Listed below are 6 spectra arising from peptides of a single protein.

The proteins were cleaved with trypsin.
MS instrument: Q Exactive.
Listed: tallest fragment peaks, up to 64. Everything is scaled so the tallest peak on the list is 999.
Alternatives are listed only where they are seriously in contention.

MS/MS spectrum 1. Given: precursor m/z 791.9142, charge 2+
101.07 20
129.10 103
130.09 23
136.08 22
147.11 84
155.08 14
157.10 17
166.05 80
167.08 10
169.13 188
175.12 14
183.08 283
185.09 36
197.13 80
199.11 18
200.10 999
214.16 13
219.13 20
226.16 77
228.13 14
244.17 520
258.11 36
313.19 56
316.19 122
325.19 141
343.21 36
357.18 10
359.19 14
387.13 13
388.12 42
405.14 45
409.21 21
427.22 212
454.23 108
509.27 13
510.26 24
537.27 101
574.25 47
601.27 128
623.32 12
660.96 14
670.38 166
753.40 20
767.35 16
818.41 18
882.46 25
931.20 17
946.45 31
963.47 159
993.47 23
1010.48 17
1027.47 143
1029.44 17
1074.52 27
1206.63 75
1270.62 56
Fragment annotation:
101.07	immonium Q
129.10	y1-H2O
130.09	y1-NH3
147.11	y1
169.13	internal-PV-CO
183.08	b2-NH3
197.13	internal-PV
199.11	internal-PT
200.10	b2
226.16	y2-H2O
228.13	internal-VQ
244.17	y2
258.11	internal-QE
313.19	b3
325.19	internal-PVQ
359.19	y3
387.13	internal-QEM(ox)-H2O
405.14	internal-QEM(ox)
409.21	y7++
427.22	internal-PTLD
454.23	internal-PVQE
601.27	internal-PVQEM(ox)
670.38	y6
882.46	y8-CH4SO
946.45	y8
993.47	b9-NH3
1074.52	y9
1206.63	b11-H2O
Candidate: AQIPVQEM(ox)PTLDPK, probability 99%

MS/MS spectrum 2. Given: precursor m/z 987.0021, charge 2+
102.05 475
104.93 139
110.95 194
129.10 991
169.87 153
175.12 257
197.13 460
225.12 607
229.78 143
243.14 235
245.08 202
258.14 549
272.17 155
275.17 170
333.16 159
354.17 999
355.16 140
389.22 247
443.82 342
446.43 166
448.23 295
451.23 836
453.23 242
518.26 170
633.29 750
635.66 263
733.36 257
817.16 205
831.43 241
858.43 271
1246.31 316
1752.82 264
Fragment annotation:
102.05	immonium E
129.10	y1-H2O
197.13	a2
225.12	b2
243.14	internal-NK
245.08	internal-DE
258.14	y2-NH3
275.17	y2
354.17	b3
389.22	y3
453.23	b4
518.26	y4
633.29	y5
831.43	y7
858.43	b7
Candidate: (pyro)-QLEVNKYGNIVVDENQK, probability 99%

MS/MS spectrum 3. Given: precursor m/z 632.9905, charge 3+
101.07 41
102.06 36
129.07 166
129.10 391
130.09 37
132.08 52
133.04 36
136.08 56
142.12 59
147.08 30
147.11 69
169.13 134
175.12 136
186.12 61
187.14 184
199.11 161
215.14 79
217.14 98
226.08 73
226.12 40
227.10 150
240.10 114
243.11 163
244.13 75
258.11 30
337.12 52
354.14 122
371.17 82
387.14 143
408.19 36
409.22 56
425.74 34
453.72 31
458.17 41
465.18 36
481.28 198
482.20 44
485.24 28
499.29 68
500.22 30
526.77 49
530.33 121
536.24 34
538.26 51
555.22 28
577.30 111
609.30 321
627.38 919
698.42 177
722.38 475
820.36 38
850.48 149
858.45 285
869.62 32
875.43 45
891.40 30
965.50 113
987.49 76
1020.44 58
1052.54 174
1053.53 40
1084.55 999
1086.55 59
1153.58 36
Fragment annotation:
101.07	immonium Q
102.06	a1
129.10	y1-H2O
130.09	y1-NH3
133.04	immonium C(cam)
147.11	y1
240.10	b2-H2O
258.11	b2
354.14	b3-H2O
371.17	internal-QNQ
387.14	internal-PEC(cam)
458.17	internal-PEC(cam)A
481.28	internal-PPTGK
482.20	b4-H2O
485.24	y9-H2O++
500.22	b4
530.33	y5
627.38	y6
698.42	y7
858.45	y8
987.49	y9
1084.55	y10
Candidate: EQNQVTIPEC(cam)APPTGKK, probability 99%
Looks chimeric with: LTSDKLAEYAR (2+, m/z 633.84): y1 175.12, b2 215.14, y3 409.22, y5 609.30, y6 722.38, y7 850.48, y9 1052.54, y10 1153.58

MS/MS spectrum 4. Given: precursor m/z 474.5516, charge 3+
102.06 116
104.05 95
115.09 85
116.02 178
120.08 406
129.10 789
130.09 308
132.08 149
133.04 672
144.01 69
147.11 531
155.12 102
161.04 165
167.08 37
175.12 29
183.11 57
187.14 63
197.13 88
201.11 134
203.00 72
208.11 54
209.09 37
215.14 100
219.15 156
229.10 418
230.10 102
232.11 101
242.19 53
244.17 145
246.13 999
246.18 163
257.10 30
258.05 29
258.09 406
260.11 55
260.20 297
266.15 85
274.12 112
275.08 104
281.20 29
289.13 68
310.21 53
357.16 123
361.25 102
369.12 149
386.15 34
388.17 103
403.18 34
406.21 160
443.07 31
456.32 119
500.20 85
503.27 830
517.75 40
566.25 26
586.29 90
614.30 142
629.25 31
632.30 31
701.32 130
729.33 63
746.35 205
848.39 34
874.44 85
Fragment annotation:
102.06	immonium E
129.10	y1-H2O
130.09	y1-NH3
133.04	a1
147.11	y1
230.10	internal-PC(cam)-CO
232.11	internal-C(cam)V-CO
246.13	a2
246.18	y2
258.09	internal-PC(cam)
260.11	internal-C(cam)V
274.12	b2
275.08	internal-NC(cam)
289.13	internal-C(cam)K
357.16	internal-PC(cam)V
388.17	b3
403.18	internal-NC(cam)K
406.21	y3
503.27	y4
517.75	y8++
566.25	y9-NH3++
614.30	y5-H2O
632.30	y5
729.33	y6-NH3
746.35	y6
874.44	y7
Candidate: C(cam)LNC(cam)KNEPC(cam)VK, probability 99%

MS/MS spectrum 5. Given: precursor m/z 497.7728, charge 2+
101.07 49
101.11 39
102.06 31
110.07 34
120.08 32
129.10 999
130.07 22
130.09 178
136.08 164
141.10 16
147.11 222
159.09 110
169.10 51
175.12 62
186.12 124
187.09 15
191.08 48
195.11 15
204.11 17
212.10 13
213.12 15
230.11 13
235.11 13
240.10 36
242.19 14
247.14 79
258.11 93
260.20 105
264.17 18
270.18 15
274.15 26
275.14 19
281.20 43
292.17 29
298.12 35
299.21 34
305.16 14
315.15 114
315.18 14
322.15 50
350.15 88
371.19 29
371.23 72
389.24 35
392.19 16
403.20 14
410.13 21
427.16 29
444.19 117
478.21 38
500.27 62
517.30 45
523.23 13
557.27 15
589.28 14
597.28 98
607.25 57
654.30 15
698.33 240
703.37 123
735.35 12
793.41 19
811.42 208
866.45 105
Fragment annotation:
101.07	immonium Q
101.11	a1
102.06	immonium E
129.10	y1-H2O
130.09	y1-NH3
136.08	immonium Y
147.11	y1
159.09	immonium W
242.19	y2-H2O
260.20	y2
264.17	a2
274.15	b2-H2O
275.14	b2-NH3
292.17	b2
371.19	internal-QEL
371.23	y3-H2O
389.24	y3
444.19	internal-WQE
478.21	internal-YWQ
500.27	y4-NH3
517.30	y4
557.27	internal-WQEL
589.28	b4-NH3
607.25	internal-YWQE
703.37	y5
735.35	b5
866.45	y6
Candidate: KYWQELK, probability 99%

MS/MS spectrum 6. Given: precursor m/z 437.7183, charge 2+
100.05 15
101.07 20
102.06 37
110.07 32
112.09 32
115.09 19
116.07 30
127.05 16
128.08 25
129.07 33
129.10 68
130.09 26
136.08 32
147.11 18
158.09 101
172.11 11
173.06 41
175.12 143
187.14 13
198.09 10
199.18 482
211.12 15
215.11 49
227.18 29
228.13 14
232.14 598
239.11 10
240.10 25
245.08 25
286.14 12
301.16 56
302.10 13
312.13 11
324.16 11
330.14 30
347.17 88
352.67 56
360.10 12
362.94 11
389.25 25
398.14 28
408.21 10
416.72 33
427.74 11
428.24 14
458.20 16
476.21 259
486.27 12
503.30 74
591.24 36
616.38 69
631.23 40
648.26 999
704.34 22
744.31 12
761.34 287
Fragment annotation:
102.06	immonium E
112.09	immonium R-NH3
158.09	y1-NH3
173.06	internal-GD
175.12	y1
199.18	a2
215.11	y2-NH3
227.18	b2
232.14	y2
245.08	internal-DE
286.14	internal-IGD
302.10	internal-GDE
330.14	y3-NH3
347.17	y3
360.10	internal-DED
458.20	y4-H2O
476.21	y4
591.24	y5
631.23	y6-NH3
648.26	y6
744.31	y7-NH3
761.34	y7
Candidate: IIGDEDGR, probability 99%

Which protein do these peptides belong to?
NADPH-dependent glutamate synthase (sudA, A0A0B7GTF1, Treponema phagedenis).

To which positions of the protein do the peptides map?
KYWQELK (20-26), AQIPVQEMPTLDPK (36-49), CLNCKNEPCVK (74-84), EQNQVTIPECAPPTGKK (163-179), IIGDEDGR (382-389), QLEVNKYGNIVVDENQK (444-460).

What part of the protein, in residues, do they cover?
covered=74; length=500 residues; coverage=15%